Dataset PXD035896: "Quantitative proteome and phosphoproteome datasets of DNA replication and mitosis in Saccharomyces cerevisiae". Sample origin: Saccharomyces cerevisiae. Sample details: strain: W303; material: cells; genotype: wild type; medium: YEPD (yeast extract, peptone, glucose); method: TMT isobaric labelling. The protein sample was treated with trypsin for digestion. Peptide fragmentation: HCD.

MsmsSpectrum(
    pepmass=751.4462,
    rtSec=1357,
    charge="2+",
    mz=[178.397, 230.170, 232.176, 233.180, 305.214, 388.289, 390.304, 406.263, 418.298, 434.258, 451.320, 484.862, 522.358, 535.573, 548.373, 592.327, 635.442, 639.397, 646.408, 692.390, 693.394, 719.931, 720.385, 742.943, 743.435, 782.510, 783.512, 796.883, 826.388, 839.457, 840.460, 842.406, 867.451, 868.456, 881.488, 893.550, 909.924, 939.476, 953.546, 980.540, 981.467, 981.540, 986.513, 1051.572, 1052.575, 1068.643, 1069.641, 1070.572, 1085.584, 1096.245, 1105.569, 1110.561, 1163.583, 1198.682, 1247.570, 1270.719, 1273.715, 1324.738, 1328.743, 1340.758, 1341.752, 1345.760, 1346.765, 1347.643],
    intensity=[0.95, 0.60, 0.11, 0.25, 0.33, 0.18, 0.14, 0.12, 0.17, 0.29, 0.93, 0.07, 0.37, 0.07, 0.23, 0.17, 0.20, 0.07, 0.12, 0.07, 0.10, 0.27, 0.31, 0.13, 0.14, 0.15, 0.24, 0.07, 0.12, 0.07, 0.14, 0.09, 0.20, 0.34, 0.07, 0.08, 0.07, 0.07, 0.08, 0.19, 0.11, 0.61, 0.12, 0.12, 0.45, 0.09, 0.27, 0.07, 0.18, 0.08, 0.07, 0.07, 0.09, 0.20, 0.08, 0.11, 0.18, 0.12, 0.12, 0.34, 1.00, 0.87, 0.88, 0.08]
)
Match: [TMTpro]-EGTQFLAK[TMTpro]
Assignment confidence: high
Not ruled out: none
Modified residues: a TMTpro tag on the N-terminus and a TMTpro tag on K8 | Formula: C56[13C]14H114N12[15N]4O19 | Calculated monoisotopic mass: 1500.8797 Da | Error: -1.2 ppm | Bond coverage: 6 of 7 | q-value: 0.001 | Measured neutral mass: 1500.878 Da | Stretches of unproven order: G2-T3
Explained peaks:
451.320 → y1
522.358 → y2
305.214 → whole tag
720.385 → b4
434.258 → b1
635.442 → y3
867.451 → b5
980.540 → b6
592.327 → b3
782.510 → y4
406.263 → a1
1051.572 → b7
1068.643 → y7
893.550 → y5-NH3
692.390 → a4
839.457 → a5